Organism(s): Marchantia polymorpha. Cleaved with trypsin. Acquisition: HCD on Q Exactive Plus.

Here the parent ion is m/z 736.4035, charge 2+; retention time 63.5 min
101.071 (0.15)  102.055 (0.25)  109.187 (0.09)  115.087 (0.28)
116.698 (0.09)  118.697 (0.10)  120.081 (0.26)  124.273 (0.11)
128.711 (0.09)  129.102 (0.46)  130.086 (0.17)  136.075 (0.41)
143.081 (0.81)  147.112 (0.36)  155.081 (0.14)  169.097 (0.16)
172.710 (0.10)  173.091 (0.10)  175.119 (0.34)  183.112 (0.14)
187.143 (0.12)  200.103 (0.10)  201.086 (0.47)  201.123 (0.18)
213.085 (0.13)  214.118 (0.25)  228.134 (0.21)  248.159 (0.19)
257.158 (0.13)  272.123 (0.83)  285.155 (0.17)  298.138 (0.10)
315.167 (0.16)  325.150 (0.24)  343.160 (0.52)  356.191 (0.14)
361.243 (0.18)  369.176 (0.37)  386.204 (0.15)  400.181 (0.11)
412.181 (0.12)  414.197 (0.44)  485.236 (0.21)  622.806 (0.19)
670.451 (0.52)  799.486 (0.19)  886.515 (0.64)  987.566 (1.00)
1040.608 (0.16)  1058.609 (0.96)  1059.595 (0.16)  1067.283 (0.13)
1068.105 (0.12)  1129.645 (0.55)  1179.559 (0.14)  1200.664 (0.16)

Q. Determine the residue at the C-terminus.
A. That is lysine (K).

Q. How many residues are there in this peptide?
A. It has 15 residues.

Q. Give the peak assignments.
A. 147.112 (y1 +K), 361.243 (y3 +TL), 670.451 (y6 +PVL), 799.486 (y7 +E), 886.515 (y8 +S), 987.566 (y9 +T), 1058.609 (y10 +A), 1129.645 (y11 +A), 1200.664 (y12 +A), 143.081 (b2 +AA), 272.123 (b3 +E), 343.160 (b4 +A), 414.197 (b5 +A), 485.236 (b6 +A), 129.102 (y1-18), 130.086 (y1-17), 1040.608 (y10-18), 325.150 (b4-18), 115.087 (a2), 315.167 (a4), 386.204 (a5), 155.081 (int(AT-18)), 173.091 (int(AT)), 201.086 (int(AE)), 214.118 (int(AAA)), 102.055 (imm E)

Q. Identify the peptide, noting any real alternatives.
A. AAEAAATSEPVLTLK
Estimated confidence: 99%
Other candidates: none

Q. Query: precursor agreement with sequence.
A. Taking 736.4038 as the calculated m/z, the error equals -0.4 ppm.